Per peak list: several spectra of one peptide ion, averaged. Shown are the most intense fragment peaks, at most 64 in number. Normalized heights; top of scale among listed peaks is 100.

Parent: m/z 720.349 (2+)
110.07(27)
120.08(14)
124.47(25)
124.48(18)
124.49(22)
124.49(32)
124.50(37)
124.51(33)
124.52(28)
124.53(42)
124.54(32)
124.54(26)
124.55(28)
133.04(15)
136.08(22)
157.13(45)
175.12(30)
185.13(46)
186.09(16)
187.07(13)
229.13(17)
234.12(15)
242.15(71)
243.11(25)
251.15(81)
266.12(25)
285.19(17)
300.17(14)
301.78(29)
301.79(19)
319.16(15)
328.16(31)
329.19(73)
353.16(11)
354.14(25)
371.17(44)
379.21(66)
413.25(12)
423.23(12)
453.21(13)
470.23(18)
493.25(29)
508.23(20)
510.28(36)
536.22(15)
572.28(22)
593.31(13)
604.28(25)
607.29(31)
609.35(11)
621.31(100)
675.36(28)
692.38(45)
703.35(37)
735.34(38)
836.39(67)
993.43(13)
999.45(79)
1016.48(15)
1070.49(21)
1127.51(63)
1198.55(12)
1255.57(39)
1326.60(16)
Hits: {"IAGAGAYTYNEPGR": 0.99}
Elemental formula: C63H94N18O21
Calculated monoisotopic mass: 1438.6841 Da
Bond coverage: 11 of 13
From protein: Ferrienterobactin receptor (fepA, P05825)
Protein's organism: Escherichia coli
Stretches of unproven order: N10-E11, P12-G13
Matched peaks:
175.12	y1
329.19	y3
572.28	y5
735.34	y6
836.39	y7
999.45	y8
1070.49	y9
1127.51	y10
1198.55	y11
1255.57	y12
1326.60	y13
185.13	b2
242.15	b3
423.23	b6-H2O
157.13	a2
186.09	int. GAG
136.08	imm. Y

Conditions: Source species: Escherichia coli. Peptide fragmentation: HCD.